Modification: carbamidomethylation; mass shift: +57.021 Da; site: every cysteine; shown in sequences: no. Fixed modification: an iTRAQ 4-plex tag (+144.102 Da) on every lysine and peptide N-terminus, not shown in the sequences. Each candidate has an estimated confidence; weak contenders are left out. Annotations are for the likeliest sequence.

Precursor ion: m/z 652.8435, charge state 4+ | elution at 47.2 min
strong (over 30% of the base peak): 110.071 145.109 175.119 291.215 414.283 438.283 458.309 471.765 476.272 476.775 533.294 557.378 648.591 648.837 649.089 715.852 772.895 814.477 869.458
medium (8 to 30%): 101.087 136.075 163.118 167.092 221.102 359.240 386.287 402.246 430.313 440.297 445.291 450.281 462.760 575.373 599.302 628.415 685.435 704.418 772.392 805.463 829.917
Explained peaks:
m/z 175.119: y1 +R
m/z 575.373: y3 +QK
m/z 704.418: y4 +E
m/z 805.463: y5 +T
m/z 471.765: y6++ +H
m/z 715.852: y10++
m/z 772.392: y11++ +I
m/z 359.240: b2 +IT
m/z 458.309: b3 +V
m/z 557.378: b4 +V
m/z 628.415: b5 +A
m/z 685.435: b6 +G
m/z 814.477: b7 +E
m/z 476.272: b8++ +H
m/z 533.294: b9++ +N
m/z 462.760: y6-H2O++
m/z 440.297: b3-H2O
m/z 430.313: a3
m/z 648.591: precursor-NH3++++
m/z 110.071: immonium H
m/z 145.109: whole tag
m/z 476.775: b8++ isotope
m/z 648.837: precursor-NH3++++ isotope
m/z 649.089: precursor-NH3++++ 2nd isotope
Hits:
#1 ITVVAGEHNIEETEHTEQKR [99%]
Modifications: only the fixed ones
Formula: C105[13C]6H182N32[15N]2O38
Calculated monoisotopic mass: 2607.3496 Da
Error: -1.8 ppm
Cleavages seen: 14 of 19
Protein: Coagulation factor IX (F9, P00740)
Location: 275-294
Protein's organism: Homo sapiens
Precursor neutral mass: 2607.345 Da
Order taken from the database: I1-T2, E11-E14, Q18-K19

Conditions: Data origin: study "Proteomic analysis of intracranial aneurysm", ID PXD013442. Organism: Homo sapiens. Pooled tissue disrupted in liquid nitrogen, lysed in 0.5% SDS/100 mM TEAB, BCA assay; serum pooled and depleted with MARS-14 column; iTRAQ labelling; LC-MS/MS on LTQ Orbitrap. The sample: material: brain vessel tissue; groups in itraq mix: control and three intracranial aneurysm subgroups (pooled). Cleavage enzyme: trypsin. For these measurements the instrument was LTQ Orbitrap and fragmentation was done by HCD.